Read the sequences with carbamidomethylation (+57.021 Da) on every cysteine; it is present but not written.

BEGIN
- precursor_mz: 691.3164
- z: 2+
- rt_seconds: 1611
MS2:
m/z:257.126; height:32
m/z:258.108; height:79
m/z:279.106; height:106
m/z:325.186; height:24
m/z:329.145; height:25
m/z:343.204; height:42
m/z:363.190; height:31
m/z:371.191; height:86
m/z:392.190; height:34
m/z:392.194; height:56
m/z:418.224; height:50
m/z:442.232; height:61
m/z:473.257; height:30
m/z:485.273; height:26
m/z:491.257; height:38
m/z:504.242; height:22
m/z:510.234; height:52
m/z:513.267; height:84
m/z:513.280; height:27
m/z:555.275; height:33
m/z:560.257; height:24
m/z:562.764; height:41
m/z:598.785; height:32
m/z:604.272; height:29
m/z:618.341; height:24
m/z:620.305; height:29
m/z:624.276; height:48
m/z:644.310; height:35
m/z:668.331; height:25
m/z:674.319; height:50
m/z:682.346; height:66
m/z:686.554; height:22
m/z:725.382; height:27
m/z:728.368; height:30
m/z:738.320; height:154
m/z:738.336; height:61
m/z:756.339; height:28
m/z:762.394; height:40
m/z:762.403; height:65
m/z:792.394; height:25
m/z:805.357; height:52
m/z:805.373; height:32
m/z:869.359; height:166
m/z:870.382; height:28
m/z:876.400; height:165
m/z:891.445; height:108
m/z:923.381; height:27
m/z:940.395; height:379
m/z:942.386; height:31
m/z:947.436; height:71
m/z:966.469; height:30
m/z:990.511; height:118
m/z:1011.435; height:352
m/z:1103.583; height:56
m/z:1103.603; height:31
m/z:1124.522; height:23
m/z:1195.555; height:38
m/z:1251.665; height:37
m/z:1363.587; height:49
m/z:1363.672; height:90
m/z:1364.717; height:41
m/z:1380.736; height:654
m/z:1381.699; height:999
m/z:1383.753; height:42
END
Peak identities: 940.40 [y8], 1011.44 [y9], 869.36 [y7], 876.40 [y8-CH4SO], 738.32 [y6], 371.19 [b4], 513.27 [b6], 258.11 [b3], 947.44 [y9-CH4SO], 442.23 [b5], 805.36 [y7-CH4SO], 510.23 [y4], 674.32 [y6-CH4SO], 624.28 [y5], 562.76 [y10++], 1195.56 [y11], 644.31 [b7], 923.38 [y8-NH3], 485.27 [a6], 1124.52 [y10]
Best candidate: AN[Deamidated]ALAAMNNSM[Oxidation]TR - 0.98
Modifications: deamidation on N2 and oxidation on M11
Elemental formula: C53H92N18O21S2
Monoisotopic mass: 1380.6126 Da
Precursor mass error: +4.1 ppm
Bonds covered: 8 of 12
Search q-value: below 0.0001
Order not fixed by the main ion series: A1-N2, S10-R13

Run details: The origin of the sample is Chryseobacterium nematophagum. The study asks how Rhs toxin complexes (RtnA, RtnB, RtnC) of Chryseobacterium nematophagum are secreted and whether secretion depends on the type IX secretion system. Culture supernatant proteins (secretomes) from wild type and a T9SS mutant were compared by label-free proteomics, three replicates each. Experimental condition: material: culture supernatant (secreted proteins); genotype: wild type; time: overnight culture; extract: TCA precipitation. Digestion was done with trypsin. MS used: timsTOF HT.